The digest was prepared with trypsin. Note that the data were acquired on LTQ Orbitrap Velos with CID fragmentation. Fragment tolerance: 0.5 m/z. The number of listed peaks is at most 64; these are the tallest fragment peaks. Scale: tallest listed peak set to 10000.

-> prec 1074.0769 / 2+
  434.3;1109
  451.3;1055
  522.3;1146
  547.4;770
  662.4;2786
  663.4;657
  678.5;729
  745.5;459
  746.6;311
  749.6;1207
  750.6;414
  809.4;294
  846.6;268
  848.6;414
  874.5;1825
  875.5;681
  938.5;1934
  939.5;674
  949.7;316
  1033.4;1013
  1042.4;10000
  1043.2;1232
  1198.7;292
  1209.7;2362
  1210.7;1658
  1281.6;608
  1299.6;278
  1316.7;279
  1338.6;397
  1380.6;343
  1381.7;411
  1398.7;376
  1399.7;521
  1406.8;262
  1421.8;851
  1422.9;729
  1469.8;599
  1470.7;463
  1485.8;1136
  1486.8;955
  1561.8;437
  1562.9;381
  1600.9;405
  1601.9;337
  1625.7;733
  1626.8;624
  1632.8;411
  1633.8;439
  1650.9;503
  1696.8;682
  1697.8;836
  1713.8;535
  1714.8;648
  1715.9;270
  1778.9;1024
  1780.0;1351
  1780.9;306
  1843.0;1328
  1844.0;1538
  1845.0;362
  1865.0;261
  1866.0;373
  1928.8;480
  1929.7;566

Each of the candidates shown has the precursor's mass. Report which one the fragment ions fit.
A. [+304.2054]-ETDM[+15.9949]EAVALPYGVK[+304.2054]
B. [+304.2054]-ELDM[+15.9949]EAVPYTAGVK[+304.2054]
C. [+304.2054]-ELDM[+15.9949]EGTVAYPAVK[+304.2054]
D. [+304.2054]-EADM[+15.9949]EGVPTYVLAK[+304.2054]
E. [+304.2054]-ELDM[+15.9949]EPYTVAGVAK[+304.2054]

Option E, [+304.2054]-ELDM[+15.9949]EPYTVAGVAK[+304.2054]. The counts of b and y ions that match are 5 for A, 14 for B, 12 for C, 7 for D and 22 for E.

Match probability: 99%
Fragment matches: b1 (434.3), y1 (451.3), y2 (522.3), b2 (547.4), b3 (662.4), b3 isotope (663.4), y4 (678.5), y5 (749.6), y5 isotope (750.6), b4 (809.4), y6 (848.6), b5 (938.5), b5 isotope (939.5), y7 (949.7), b7 (1198.7), y9 (1209.7), y9 isotope (1210.7), b8-H2O (1281.6), b8 (1299.6), y10 (1338.6), b9-H2O (1380.6), b9-NH3 (1381.7), b9 (1398.7), b10 (1469.8), b10 isotope (1470.7), y11 (1485.8), y11 isotope (1486.8), y12 (1600.9), y12 isotope (1601.9), b12 (1625.7), b12 isotope (1626.8), b13 (1696.8), b13 isotope (1697.8), y13 (1713.8), y13 isotope (1714.8)